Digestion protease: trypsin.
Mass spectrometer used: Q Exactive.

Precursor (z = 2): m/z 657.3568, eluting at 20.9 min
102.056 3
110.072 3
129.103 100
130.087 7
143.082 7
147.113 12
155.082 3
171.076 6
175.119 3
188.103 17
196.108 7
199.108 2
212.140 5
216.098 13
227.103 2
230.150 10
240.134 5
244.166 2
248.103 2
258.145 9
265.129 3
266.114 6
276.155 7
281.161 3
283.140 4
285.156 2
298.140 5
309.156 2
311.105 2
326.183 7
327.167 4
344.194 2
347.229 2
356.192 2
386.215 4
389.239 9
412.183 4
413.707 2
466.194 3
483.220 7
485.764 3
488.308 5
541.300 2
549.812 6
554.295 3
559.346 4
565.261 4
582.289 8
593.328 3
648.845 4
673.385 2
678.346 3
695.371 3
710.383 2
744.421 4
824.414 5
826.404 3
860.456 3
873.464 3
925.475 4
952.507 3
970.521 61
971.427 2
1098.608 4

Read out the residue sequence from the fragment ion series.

The precursor ion at m/z 657.3568 carries charge 2+, so its neutral mass is 1312.699 Da.

y fragments, read from the C-terminus, starting with one water and one proton (19.018):
y1 147.113: +128.095 = K
y2 276.155: +129.042 = E
y3 389.239: +113.084 = L/I
y4 488.308: +99.069 = V
y5 559.346: +71.038 = A
y6 673.385: +114.039 = N
y7 744.421: +71.036 = A
y8 873.464: +129.043 = E
y9 970.521: +97.057 = P
y10 1098.608: +128.087 = K
Interval from the last y ion to the full peptide (MH+): 215.10 = possibly N + T, or Q + S (order not shown)

b series, read from the N-terminus, starting from a proton (1.007):
b2 216.098: +215.091 = possibly N + T, or Q + S (order not shown)
b3 344.194: +128.096 = K
b ion 826.404: +482.210 = unidentified residues
b ion 925.475: +99.071 = V
Remainder from the last b ion to MH+ minus water: 370.22 = unidentified residues

The steps fix [gap 215.091]KPEANAVLEK, where a mass stands for residues that they leave open. L = Leu or Ile.

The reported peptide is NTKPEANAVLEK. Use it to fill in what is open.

215.091 Da is NT, whose residues add up to 215.091.
Calculated mass 1312.699 Da; observed 1312.699 Da.

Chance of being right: 0.99
Annotated peaks:
ion	m/z
y1	147.11
y2	276.16
y3	389.24
y4	488.31
y5	559.35
y6	673.39
y7	744.42
y8	873.46
y9	970.52
y9^2	485.76
y10	1098.61
y10^2	549.81
b2	216.10
b3	344.19
b8	826.40
b8^2	413.71
b9	925.48
y1-18	129.10
y1-17	130.09
y2-18	258.15
y9-18	952.51
y10-17^2	541.30
b3-18	326.18
b3-17	327.17
a2	188.10
precursor-17^2	648.85
int PE-28	199.11
int TK-18	212.14
int PE	227.10
int TK	230.15
int NAV	285.16
int PEA	298.14
int ANAV	356.19
int PEAN	412.18
int PEANA	483.22
int PEANAV	582.29
immonium E	102.06